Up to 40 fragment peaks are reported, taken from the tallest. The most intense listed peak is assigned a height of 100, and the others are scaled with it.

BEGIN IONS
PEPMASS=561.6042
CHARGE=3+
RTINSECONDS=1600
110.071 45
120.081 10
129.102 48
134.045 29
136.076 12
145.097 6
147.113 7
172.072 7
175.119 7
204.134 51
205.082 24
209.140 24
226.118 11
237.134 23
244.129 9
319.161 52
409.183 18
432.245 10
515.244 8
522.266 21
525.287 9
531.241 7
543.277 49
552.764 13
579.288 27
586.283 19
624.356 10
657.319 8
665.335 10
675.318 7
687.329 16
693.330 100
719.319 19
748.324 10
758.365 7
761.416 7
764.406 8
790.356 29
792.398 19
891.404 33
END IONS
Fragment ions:
mz,ion
110.071,imm. H
134.045,y1
172.072,internal-GN
205.082,y2
209.140,a2
237.134,b2
244.129,internal-DK
409.183,b4
522.266,b5
552.764,y11^2+
579.288,b6
586.283,y6-H2O
665.335,a7
675.318,b7-H2O
693.330,b7
719.319,y7
764.406,a8
790.356,y8
792.398,b8
891.404,y9
Peptide: HVGDLGNVTADKDGVAD
How sure: 99%
Chemical formula: C69H111N21O28
Theoretical neutral mass: 1681.7907 Da
Precursor error: +0.0 ppm
Intensity explained: 58%
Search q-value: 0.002
Protein match: Superoxide dismutase [Cu-Zn] (SOD1, P00441)
Protein's organism: Homo sapiens
Order not fixed by the main ion series: H1-V2, G3-D4, D11-V15

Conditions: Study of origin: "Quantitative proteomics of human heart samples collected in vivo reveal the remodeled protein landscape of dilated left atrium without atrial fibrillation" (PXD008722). The sample derives from Homo sapiens. Recorded for this sample: material: right atrium biopsy; clinical group: mitral valve regurgitation; fraction: 2. The digestion used trypsin. Which instrument and fragmentation? Q Exactive and HCD.